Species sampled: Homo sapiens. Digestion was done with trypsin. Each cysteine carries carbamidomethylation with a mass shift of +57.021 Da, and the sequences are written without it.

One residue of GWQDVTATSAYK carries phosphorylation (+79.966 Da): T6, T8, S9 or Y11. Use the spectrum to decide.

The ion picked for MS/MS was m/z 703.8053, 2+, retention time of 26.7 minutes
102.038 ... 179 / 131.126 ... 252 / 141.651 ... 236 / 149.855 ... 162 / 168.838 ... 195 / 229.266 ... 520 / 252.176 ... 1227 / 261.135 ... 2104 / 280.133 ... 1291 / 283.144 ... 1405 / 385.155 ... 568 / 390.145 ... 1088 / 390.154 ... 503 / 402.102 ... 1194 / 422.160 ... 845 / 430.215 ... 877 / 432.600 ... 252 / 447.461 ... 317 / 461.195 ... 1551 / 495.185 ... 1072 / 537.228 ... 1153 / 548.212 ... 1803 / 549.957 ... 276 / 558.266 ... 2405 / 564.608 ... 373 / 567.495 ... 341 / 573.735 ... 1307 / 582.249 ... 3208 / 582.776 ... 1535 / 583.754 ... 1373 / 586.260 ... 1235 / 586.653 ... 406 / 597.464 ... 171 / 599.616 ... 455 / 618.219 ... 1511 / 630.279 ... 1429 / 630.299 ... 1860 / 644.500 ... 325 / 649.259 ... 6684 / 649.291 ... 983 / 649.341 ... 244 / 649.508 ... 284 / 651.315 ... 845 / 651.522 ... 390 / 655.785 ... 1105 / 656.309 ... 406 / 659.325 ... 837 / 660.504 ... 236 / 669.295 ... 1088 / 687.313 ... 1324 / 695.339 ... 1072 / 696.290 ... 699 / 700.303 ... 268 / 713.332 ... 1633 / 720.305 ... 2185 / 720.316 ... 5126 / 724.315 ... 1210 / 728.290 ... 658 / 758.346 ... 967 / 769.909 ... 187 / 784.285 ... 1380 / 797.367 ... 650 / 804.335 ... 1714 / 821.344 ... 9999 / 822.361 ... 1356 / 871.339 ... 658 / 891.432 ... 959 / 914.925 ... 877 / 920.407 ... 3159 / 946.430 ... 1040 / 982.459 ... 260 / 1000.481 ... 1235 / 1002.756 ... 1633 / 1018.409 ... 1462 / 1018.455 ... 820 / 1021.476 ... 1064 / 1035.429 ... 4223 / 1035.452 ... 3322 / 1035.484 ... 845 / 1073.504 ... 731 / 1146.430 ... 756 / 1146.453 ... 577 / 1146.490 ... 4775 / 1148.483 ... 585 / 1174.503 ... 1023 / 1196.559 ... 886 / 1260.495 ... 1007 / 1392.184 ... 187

Modified at Y11: GWQDVTATSAY(ph)K. Checked against y2 at 390.145 and b9 at 946.430: Y11 fits, no fit for S9. The site that agrees with y2 at 390.145, y4 at 548.212 and b9 at 946.430 is Y11 and not T8. Checked against y4 at 548.212, y5 at 649.259 and y6 at 720.305: Y11 fits, no fit for T6.

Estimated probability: 99%
Identified fragments:
y7: 821.344
y5: 649.259
y9: 1035.429
y10++: 582.249
y8: 920.407
a5: 558.266
y6: 720.305
y4: 548.212
y9-NH3: 1018.409
b6: 687.313
y10-NH3++: 573.735
b5: 586.260
y2: 390.145
b6-H2O: 669.295
b9: 946.430
b11: 1260.495
b7: 758.346
y10-NH3: 1146.453